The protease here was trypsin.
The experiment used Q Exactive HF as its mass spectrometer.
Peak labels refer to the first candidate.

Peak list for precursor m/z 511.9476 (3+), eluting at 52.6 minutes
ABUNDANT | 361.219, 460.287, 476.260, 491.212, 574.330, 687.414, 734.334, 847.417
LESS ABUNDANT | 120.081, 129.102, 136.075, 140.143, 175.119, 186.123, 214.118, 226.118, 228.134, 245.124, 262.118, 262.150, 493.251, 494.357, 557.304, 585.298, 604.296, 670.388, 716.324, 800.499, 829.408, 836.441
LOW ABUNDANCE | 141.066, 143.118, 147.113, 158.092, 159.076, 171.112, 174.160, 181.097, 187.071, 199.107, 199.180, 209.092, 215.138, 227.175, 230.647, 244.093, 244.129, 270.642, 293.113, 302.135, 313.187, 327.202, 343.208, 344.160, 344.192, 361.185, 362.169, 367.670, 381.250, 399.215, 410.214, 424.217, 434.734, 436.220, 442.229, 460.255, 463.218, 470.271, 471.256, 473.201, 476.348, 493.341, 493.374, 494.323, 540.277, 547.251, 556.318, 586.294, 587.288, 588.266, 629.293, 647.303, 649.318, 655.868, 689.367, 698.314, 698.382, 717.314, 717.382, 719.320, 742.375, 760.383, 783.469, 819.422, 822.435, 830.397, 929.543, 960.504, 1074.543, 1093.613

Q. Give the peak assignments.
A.
175.119  y1 +R
262.150  y2 +S
361.219  y3 +V
460.287  y4 +V
230.647  y4^2+
574.330  y5 +N
687.414  y6 +I
800.499  y7 +I
929.543  y8 +E
244.129  b2 +DK
442.229  b4 +PT
734.334  b6 +YE
367.670  b6^2+
847.417  b7 +I
424.217  b7^2+
960.504  b8 +I
1074.543  b9 +N
158.092  y1-NH3
245.124  y2-NH3
343.208  y3-H2O
344.192  y3-NH3
556.318  y5-H2O
557.304  y5-NH3
670.388  y6-NH3
783.469  y7-NH3
226.118  b2-H2O
588.266  b5-NH3
716.324  b6-H2O
717.314  b6-NH3
829.408  b7-H2O
830.397  b7-NH3
313.187  a3
819.422  a7
171.112  int PT-CO
181.097  int PT-H2O
186.123  int NV-CO
199.107  int PT
199.180  int II-CO
214.118  int NV
227.175  int II
228.134  int IN
293.113  int YE
327.202  int KPT
344.160  int PTY-H2O
362.169  int PTY
491.212  int PTYE
604.296  int PTYEI
717.382  int PTYEII
136.075  Imm-Y

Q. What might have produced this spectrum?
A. DKPTYEIINVVSR
Est. probability: 0.90
Close rivals: KDPTYEIINVVSR 0.10

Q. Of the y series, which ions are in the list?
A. y1, y2, y3, y4, y5, y6, y7 and y8.

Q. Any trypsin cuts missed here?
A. There are none.

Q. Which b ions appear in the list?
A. b2, b4, b6, b7, b8 and b9.

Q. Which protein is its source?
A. Foldase protein PrsA 2 (prsA2, Q88T16, Lactiplantibacillus plantarum), residues 228 to 240.